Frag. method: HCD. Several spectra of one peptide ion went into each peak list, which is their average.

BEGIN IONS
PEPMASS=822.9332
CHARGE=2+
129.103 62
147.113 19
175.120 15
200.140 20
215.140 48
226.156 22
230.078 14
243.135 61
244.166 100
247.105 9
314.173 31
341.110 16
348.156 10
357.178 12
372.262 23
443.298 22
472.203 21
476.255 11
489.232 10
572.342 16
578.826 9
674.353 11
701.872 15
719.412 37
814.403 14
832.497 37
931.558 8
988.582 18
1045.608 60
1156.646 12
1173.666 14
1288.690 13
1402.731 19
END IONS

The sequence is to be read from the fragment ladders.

Converting the precursor at m/z 822.9332 (2+) to neutral mass gives 1643.852 Da.

y series, reading in from the C-terminus, initial value water plus a proton (19.018):
y1 147.113: +128.095 = K
y2 244.166: +97.053 = P
y3 372.262: +128.096 = K
y4 443.298: +71.036 = A
y5 572.342: +129.044 = E
y6 719.412: +147.070 = F
y7 832.497: +113.085 = L/I
y8 931.558: +99.061 = V
y9 988.582: +57.024 = G
y10 1045.608: +57.026 = G
y11 1173.666: +128.058 = Q
y12 1288.690: +115.024 = D
y13 1402.731: +114.041 = N
Last y ion to MH+: 242.13 = perhaps E + L/I, or K + N (order unknown)

The b ions, taken from the N-terminus, build up from a proton (1.007):
b2 243.135: +242.128 = perhaps E + L/I, or K + N (order unknown)
b3 357.178: +114.043 = N
b4 472.203: +115.025 = D

The steps fix <gap 242.128>NDQGGVLFEAKPK, where a mass stands for residues that they leave open. Any L could be I.

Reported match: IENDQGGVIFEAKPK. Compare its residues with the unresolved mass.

IE weighs 242.127, for the gap of 242.128.
Calculated mass 1643.852 Da; observed 1643.852 Da.

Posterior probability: 99%
Fragment annotation: 129.103 -> y(1)-H2O, 147.113 -> y(1), 200.140 -> int(AK), 215.140 -> a(2), 226.156 -> y(2)-H2O, 230.078 -> int(ND), 243.135 -> b(2), 244.166 -> y(2), 348.156 -> int(FEA), 357.178 -> b(3), 372.262 -> y(3), 443.298 -> y(4), 472.203 -> b(4), 476.255 -> int(FEAK), 572.342 -> y(5), 578.826 -> y(11)-NH3++, 701.872 -> y(13)++, 719.412 -> y(6), 832.497 -> y(7), 931.558 -> y(8), 988.582 -> y(9), 1045.608 -> y(10), 1156.646 -> y(11)-NH3, 1173.666 -> y(11), 1288.690 -> y(12), 1402.731 -> y(13)